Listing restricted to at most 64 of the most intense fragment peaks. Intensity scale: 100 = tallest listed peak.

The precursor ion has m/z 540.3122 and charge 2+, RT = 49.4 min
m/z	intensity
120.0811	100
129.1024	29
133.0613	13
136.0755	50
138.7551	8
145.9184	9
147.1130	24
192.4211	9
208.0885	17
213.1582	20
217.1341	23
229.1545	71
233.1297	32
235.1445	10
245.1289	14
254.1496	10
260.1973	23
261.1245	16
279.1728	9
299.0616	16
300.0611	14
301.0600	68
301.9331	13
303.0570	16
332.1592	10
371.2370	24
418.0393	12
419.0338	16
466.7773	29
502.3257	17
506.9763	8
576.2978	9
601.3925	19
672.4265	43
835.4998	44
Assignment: FPYAVLEIK [0.99]
Calculated mass: 1078.6063 Da; Intensity explained: 58%; Bonds covered: 7 of 8; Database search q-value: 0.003; Protein match: SPX domain-containing protein (BJF96_g898, A0A2J8DVX2); Location: 450-458; Order not fixed by the main ion series: L6-E7
Peak annotations: 120.0811 = imm(F); 129.1024 = y_1-H2O; 136.0755 = imm(Y); 147.1130 = y_1; 213.1582 = internal VL; 217.1341 = a_2; 233.1297 = internal PY-CO; 245.1289 = b_2; 260.1973 = y_2; 261.1245 = internal PY; 332.1592 = internal PYA; 466.7773 = y_8++; 502.3257 = y_4; 601.3925 = y_5; 672.4265 = y_6; 835.4998 = y_7

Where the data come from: Peptides were generated by digestion with trypsin. For these measurements the instrument was Q Exactive and fragmentation was done by HCD.